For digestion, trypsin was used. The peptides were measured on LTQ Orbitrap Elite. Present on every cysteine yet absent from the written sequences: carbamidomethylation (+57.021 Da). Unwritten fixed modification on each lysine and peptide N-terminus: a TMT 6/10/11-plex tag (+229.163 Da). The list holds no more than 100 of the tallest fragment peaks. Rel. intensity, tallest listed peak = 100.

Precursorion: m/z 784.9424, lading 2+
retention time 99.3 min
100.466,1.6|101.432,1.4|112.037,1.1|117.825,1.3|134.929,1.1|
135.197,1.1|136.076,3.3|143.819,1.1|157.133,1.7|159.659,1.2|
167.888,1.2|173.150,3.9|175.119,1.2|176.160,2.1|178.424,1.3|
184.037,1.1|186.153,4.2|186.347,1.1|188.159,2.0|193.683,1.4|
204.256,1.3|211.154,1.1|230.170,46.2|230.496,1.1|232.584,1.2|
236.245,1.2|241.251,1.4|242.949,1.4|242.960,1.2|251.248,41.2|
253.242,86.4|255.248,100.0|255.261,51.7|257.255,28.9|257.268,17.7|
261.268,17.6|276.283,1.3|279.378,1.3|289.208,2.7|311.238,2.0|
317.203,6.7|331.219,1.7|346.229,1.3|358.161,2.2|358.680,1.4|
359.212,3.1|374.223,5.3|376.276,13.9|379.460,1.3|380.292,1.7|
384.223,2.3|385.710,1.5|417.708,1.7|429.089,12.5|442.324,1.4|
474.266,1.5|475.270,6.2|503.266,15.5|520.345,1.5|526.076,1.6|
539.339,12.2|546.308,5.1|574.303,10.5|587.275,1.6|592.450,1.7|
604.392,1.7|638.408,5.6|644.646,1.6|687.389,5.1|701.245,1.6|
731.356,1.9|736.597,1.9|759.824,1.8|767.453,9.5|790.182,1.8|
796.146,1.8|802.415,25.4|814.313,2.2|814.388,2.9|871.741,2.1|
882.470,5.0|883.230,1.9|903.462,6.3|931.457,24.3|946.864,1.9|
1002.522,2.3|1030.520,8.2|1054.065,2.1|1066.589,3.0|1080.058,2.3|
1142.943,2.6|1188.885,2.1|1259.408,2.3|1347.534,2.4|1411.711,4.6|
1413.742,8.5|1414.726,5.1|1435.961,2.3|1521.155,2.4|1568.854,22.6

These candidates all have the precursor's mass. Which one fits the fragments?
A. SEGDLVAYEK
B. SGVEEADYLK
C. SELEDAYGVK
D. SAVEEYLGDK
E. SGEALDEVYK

E (SGEALDEVYK). Ion matches (b and y): 4 for A, 5 for B, 2 for C, 2 for D and 14 for E.

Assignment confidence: 0.90
Fragment matches: y1 at 376.276; y2 at 539.339; y3 at 638.408; y4 at 767.453; y5 at 882.470; y7 at 1066.589; b1 at 317.203; b2 at 374.223; b3 at 503.266; b4 at 574.303; b5 at 687.389; b6 at 802.415; b7 at 931.457; b8 at 1030.520; a1 at 289.208; a2 at 346.229; a3 at 475.270; a4 at 546.308; a7 at 903.462; p at 1568.854; internal-LDE at 358.161; immonium Y at 136.076; intact tag at 230.170